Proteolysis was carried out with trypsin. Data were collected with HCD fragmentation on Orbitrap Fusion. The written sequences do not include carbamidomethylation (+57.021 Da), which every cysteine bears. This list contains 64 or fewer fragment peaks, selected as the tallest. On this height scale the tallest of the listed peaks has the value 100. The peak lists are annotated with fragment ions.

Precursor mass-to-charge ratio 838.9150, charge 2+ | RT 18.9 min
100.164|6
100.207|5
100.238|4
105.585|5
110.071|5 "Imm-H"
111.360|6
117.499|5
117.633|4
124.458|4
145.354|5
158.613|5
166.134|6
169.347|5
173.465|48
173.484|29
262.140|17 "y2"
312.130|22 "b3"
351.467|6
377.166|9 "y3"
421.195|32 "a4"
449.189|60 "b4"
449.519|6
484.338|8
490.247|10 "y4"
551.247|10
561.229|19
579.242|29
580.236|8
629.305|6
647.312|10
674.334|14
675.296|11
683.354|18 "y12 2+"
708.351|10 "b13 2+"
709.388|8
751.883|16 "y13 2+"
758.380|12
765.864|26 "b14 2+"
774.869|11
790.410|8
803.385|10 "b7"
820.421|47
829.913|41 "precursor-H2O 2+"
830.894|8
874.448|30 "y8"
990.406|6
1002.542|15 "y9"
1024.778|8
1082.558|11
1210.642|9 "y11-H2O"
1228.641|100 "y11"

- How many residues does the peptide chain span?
  A total of 15 residues.

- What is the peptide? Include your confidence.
  SSHHPEKPTSVLDDK, secure, 99%

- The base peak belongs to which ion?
  The peak at m/z 1228.641 comes from y11, that is, the last 11 residues (PEKPTSVLDDK), charge 1+.

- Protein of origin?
  Reticulon-like protein (rtn1, B6JZ25), residues 94 to 108.